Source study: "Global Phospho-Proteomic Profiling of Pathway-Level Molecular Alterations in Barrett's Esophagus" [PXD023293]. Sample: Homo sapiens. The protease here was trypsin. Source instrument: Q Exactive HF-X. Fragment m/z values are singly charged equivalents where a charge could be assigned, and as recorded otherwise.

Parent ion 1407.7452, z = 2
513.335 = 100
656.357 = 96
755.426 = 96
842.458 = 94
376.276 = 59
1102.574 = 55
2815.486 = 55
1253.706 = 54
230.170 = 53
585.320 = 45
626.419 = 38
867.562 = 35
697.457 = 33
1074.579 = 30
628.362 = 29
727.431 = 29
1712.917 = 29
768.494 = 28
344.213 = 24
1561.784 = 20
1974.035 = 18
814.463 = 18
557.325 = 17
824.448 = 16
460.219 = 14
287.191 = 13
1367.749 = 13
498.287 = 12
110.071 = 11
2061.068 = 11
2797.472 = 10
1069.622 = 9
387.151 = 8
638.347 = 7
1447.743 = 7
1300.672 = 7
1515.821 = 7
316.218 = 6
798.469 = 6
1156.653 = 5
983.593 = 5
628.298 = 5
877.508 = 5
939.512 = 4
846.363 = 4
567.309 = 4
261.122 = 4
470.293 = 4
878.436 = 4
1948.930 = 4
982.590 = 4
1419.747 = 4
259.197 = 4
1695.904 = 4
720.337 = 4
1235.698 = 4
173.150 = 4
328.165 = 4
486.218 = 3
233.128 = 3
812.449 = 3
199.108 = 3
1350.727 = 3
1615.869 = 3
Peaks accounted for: 110.071 imm. H | 199.108 int PT | 230.170 intact tag | 233.128 int PY-CO | 259.197 a1 | 261.122 int PY | 287.191 b1 | 316.218 a2 | 344.213 b2 | 376.276 y1 | 387.151 int PSSD | 460.219 int PTFN | 470.293 a4 | 486.218 int PSSDV | 498.287 b4 | 513.335 y2 | 557.325 a5 | 567.309 b5-H2O | 585.320 b5 | 626.419 y3 | 628.362 a6 | 638.347 b6-H2O | 656.357 b6 | 697.457 y4 | 720.337 int PYPTFN | 727.431 a7 | 755.426 b7 | 768.494 y5 | 814.463 a8 | 824.448 b8-H2O | 842.458 b8 | 867.562 y6 | 939.512 b9 | 982.590 y7 | 1069.622 y8 | 1074.579 a10 | 1102.574 b10 | 1156.653 y9 | 1235.698 y10-H2O | 1253.706 y10 | 1300.672 b12 | 1350.727 y11-NH3 | 1367.749 y11 | 1419.747 a13 | 1447.743 b13 | 1561.784 b14 | 1615.869 y13 | 1695.904 y14-NH3 | 1712.917 y14
Candidate sequences:
#1 (tmt)-GGPGSAVSPYPTFNPSSDVAALHK(tmt) (0.99)
Modifications: a TMT 6/10/11-plex tag on the N-terminus and a TMT 6/10/11-plex tag on K24
Formula: C121[13C]8H198N30[15N]2O38
Matched intensity: 89%
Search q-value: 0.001
Protein match: Annexin A1 (ANXA1, P04083)
Protein positions: 30-53
Measured neutral mass: 2813.476 Da